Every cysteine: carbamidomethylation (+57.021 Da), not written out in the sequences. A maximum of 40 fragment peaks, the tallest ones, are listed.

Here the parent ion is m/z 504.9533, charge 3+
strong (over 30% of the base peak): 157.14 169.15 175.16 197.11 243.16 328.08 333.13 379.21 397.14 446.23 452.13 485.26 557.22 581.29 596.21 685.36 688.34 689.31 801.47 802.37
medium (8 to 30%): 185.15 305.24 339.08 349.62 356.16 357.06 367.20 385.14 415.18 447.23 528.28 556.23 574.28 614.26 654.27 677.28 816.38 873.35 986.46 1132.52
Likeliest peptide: IAPVMSLLNQIGEK (firm, 99%)
Mods: none; Formula: C67H117N17O20S; Calculated mass: 1511.8382 Da; Precursor mass error: -0.1 ppm; Intensity explained: 38%; Backbone bonds with an ion: 7 of 13; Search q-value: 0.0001; Protein's organism: Trichodesmium erythraeum; Observed mass: 1511.838 Da
Marked peaks: y3 = 333.13, y4 = 446.23, y5 = 574.28, y6 = 688.34, y7 = 801.47, y10 = 1132.52, b2 = 185.15, y5-H2O = 556.23, y5-NH3 = 557.22, b6-H2O = 581.29, a2 = 157.14, y4 isotope = 447.23, y6 isotope = 689.31

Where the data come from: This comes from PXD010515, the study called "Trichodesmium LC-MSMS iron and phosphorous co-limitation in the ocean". The sample derives from Trichodesmium erythraeum IMS101. Sample details: strain: IMS101. Proteolysis: trypsin. Spectra from Orbitrap Fusion. The fragment scans are low resolution (about ±0.5 m/z).